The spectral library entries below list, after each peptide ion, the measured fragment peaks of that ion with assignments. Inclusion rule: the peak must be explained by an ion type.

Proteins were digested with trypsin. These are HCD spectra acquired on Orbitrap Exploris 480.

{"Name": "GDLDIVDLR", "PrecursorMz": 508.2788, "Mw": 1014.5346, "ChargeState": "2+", "peaks": [[145.062,6,"a(2)"],[158.094,1,"y(1)-NH3"],[173.057,16,"b(2)"],[175.120,12,"y(1)"],[185.167,2,"int(IV-CO)"],[201.124,17,"int(DL-CO)"],[213.161,1,"int(IV)"],[229.119,22,"int(DL)"],[258.148,3,"a(3)"],[268.131,3,"b(3)-H2O"],[271.179,3,"y(2)-NH3"],[286.142,12,"b(3)"],[288.205,97,"y(2)"],[328.189,2,"int(DIV)"],[342.206,2,"int(LDI)"],[344.149,4,"int(DLD)"],[383.157,8,"b(4)-H2O"],[386.206,3,"y(3)-NH3"],[401.169,22,"b(4)"],[403.232,22,"y(3)"],[443.218,2,"int(DIVD)"],[485.270,2,"y(4)-NH3"],[502.301,63,"y(4)"],[514.256,4,"b(5)"],[615.386,63,"y(5)"],[730.413,100,"y(6)"],[843.502,14,"y(7)"]]}
Probability: 99%

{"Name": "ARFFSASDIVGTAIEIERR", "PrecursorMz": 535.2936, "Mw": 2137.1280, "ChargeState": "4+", "peaks": [[112.088,2,"immonium R-NH3"],[120.082,4,"immonium F"],[159.078,2,"int(SA)"],[175.120,7,"y(1)"],[203.066,2,"int(SD)"],[316.151,2,"int(SDI)"],[331.222,8,"y(2)"],[408.245,3,"y(6)²⁺"],[432.710,4,"b(8)-H2O²⁺"],[433.201,2,"b(8)-NH3²⁺"],[441.709,4,"b(8)²⁺"],[443.763,5,"y(7)²⁺"],[494.285,11,"y(8)²⁺"],[513.792,4,"y(9)-H2O²⁺"],[522.284,4,"b(4)"],[522.796,100,"y(9)²⁺"],[556.329,3,"y(4)-NH3"],[563.326,5,"y(10)-H2O²⁺"],[572.331,92,"y(10)²⁺"],[591.310,7,"b(5)-H2O"],[609.318,8,"b(5)"],[628.872,22,"y(11)²⁺"],[652.363,6,"a(6)"],[680.354,13,"b(6)"],[685.373,5,"y(5)-NH3"],[686.389,17,"y(12)²⁺"],[720.900,3,"y(13)-H2O²⁺"],[729.902,14,"y(13)²⁺"],[765.419,2,"y(14)²⁺"],[767.394,5,"b(7)"],[798.446,4,"y(6)-NH3"],[864.411,6,"b(8)-H2O"],[869.484,4,"y(7)-NH3"],[882.415,57,"b(8)"],[995.498,8,"b(9)"],[1027.566,3,"y(9)-NH3"]]}
Probability: 99%

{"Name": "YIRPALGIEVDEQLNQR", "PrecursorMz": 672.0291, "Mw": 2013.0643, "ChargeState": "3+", "peaks": [[102.056,20,"immonium E"],[136.076,59,"immonium Y"],[158.094,21,"y(1)-NH3"],[175.120,27,"y(1)"],[249.160,10,"a(2)"],[303.179,13,"y(2)"],[386.233,15,"b(7)²⁺"],[417.220,39,"y(3)"],[433.259,13,"b(3)"],[442.777,12,"b(8)²⁺"],[507.296,16,"b(9)²⁺"],[530.307,39,"b(4)"],[601.340,13,"b(5)"],[658.365,41,"y(5)"],[666.360,9,"p-NH3³⁺"],[698.866,14,"y(12)-NH3²⁺"],[714.434,13,"b(6)"],[769.391,11,"y(6)-H2O"],[771.455,93,"b(7)"],[787.408,40,"y(6)"],[884.551,46,"b(8)"],[902.438,100,"y(7)"],[1001.509,25,"y(8)"],[1013.587,77,"b(9)"],[1130.557,24,"y(9)"]]}
Probability: 99%

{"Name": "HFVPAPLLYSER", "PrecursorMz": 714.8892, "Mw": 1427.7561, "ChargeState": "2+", "peaks": [[110.072,23,"immonium H"],[120.082,2,"immonium F"],[175.120,3,"y(1)"],[257.141,21,"a(2)"],[285.136,48,"b(2)"],[366.195,43,"b(3)-H2O"],[384.205,24,"b(3)"],[439.249,2,"y(7)²⁺"],[523.289,1,"y(9)²⁺"],[552.295,1,"b(5)"],[554.259,1,"y(4)"],[667.345,1,"y(5)"],[705.887,1,"p-H2O²⁺"],[877.484,7,"y(7)"],[948.524,3,"y(8)"],[1045.575,100,"y(9)"],[1127.611,1,"y(10)-NH3"],[1144.644,36,"y(10)"],[1291.713,12,"y(11)"]]}
Probability: 99%